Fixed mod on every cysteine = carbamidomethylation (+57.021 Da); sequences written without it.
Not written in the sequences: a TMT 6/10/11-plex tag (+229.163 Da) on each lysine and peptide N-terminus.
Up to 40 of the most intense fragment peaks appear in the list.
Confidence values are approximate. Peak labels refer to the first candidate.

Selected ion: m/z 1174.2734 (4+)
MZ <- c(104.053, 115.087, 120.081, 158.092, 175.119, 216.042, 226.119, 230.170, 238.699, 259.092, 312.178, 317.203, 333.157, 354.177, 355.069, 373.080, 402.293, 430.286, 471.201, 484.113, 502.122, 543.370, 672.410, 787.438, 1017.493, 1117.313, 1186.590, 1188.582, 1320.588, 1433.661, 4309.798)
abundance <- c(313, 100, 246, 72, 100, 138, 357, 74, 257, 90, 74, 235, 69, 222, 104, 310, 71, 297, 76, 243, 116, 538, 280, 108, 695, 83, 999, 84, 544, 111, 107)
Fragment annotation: y(1) 175.119, y(2) 312.178, y(12) 1186.590, b(1) 317.203, b(2) 430.286, b(3) 543.370, b(4) 672.410, b(5) 787.438, b(7) 1017.493, b(10) 1320.588, b(11) 1433.661, y(1)-NH3 158.092, a(2) 402.293, int PQ 226.119, int EE 259.092, int QGF 333.157, int PQQ 354.177, int EY(+79.97)-H2O 355.069, int EY(+79.97) 373.080, int PGAGGM 471.201, int EEY(+79.97)-H2O 484.113, int EEY(+79.97) 502.122, imm M 104.053, imm F 120.081, imm Y(ph) 216.042, whole tag 230.170
Best hit: SLLEDDDMGDLVDAEEY(+79.97)LVPQQGFFCPDPAPGAGGMVHHR
Conf.: 0.90
Precursor error: -3.4 ppm; Matched intensity: 91%; Bonds covered: 11 of 39; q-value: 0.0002; Protein match: Receptor tyrosine-protein kinase erbB-2 (ERBB2, P04626); Order taken from the database: M8-D10, V12-D28, P29-H38

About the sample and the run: Species sampled: Homo sapiens. Sample details: material: epithelial cells; health: HER2-positive breast cancer; extract: phosphotyrosine immunoprecipitation and IMAC phosphopeptide enrichment. Proteolysis was carried out with trypsin. The peptide ions were fragmented by HCD; the mass spectrometer was Q Exactive.